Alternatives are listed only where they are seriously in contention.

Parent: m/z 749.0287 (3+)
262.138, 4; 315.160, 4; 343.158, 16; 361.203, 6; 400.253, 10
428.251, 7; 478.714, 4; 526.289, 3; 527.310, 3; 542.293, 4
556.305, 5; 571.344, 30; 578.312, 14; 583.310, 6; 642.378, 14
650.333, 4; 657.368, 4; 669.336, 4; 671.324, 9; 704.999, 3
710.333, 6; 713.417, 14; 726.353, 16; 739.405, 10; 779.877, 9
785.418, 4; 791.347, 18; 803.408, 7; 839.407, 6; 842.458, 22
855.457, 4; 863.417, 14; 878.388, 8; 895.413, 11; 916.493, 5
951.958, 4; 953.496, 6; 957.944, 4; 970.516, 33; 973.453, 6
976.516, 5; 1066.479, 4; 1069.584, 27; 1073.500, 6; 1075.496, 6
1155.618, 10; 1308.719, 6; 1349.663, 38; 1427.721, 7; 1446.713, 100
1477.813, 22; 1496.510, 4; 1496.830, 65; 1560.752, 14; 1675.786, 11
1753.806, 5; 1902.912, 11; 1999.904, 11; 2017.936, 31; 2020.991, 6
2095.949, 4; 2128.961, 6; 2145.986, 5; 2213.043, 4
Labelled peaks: {"669.336": "y5", "726.353": "y6", "863.417": "y7", "1349.663": "y11", "1446.713": "y12", "1560.752": "y13", "1675.786": "y14", "895.413": "y15 2+", "1902.912": "y16", "951.958": "y16 2+", "2017.936": "y17", "2145.986": "y18", "1073.500": "y18 2+", "343.158": "b3", "1999.904": "b17", "2128.961": "y18-NH3", "878.388": "b8-H2O", "779.877": "b14-H2O 2+", "315.160": "a3"}
Proposed sequence: VQDINDNPPEFLHGPYYAR
How sure: 99%
Mass error: +1.9 ppm
Explained intensity: 41%
Observed mass: 2244.064 Da
Looks chimeric with: IGSGLVQEAAPLVDK, charge 2, m/z 748.92; its peaks: y2 262.138, b5 428.251, y5 571.344, y6 642.378, y7 713.417, y8 842.458, b9 855.457, y9 970.516, y10 1069.584

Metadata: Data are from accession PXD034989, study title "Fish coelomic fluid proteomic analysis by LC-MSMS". The digestion used trypsin. Source instrument: timsTOF Pro.